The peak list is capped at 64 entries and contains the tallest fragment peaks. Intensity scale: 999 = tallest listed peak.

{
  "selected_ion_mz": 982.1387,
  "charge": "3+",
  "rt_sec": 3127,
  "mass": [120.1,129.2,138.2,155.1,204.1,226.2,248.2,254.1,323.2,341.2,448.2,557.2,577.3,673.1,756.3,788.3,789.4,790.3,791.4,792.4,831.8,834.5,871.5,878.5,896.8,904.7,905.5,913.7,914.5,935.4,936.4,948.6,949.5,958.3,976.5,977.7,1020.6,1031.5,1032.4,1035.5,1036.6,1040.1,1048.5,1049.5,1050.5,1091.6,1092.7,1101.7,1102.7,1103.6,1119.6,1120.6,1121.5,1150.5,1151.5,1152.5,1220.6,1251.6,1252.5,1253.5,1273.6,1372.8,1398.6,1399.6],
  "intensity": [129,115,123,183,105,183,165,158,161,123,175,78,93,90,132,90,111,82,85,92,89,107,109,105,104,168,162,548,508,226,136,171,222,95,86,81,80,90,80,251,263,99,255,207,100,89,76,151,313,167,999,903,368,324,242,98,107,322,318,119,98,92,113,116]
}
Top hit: KLSENTDFLAPGVSSFTDSNQ[Deamidated]QESITK
Estimated probability: 60%
Other possibilities: KLSENTDFLAPGVSSFTDSNQQ[Deamidated]ESITK, 30%
Too few site-determining ions to place the modification firmly.
Peaks accounted for (first sequence):
b10 1119.6
y17^2 913.7
y10 1150.5
y11 1251.6
y11 13C 1252.5
b9 1048.5
y9 1035.5
y10 13C 1151.5
b8 935.4
b9 13C 1049.5
y4 448.2
y8 948.6
y2 248.2
b8 13C 936.4
immonium F 120.1
b26^2 or y26-18^2 1399.6
y1-18 129.2
y12 1398.6
y7 834.5
b12 1273.6
y5 577.3
b13 1372.8
b9-17 1031.5
b7 788.3
a10 1091.6
a9 1020.6

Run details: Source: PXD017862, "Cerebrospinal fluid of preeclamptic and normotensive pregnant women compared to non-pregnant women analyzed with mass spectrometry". The specimen is from Homo sapiens. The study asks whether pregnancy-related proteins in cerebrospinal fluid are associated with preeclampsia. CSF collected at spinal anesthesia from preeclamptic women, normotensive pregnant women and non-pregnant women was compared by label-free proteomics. CSF (1 mL) taken before anesthetic administration, centrifuged within one hour, stored at -80 °C; label-free LC-MS/MS on an Orbitrap Fusion Lumos. Sample conditions: material: cerebrospinal fluid. Enzyme: trypsin. Run on Orbitrap Fusion Lumos, fragmented with HCD. The fragment scans are low resolution (about ±0.5 m/z).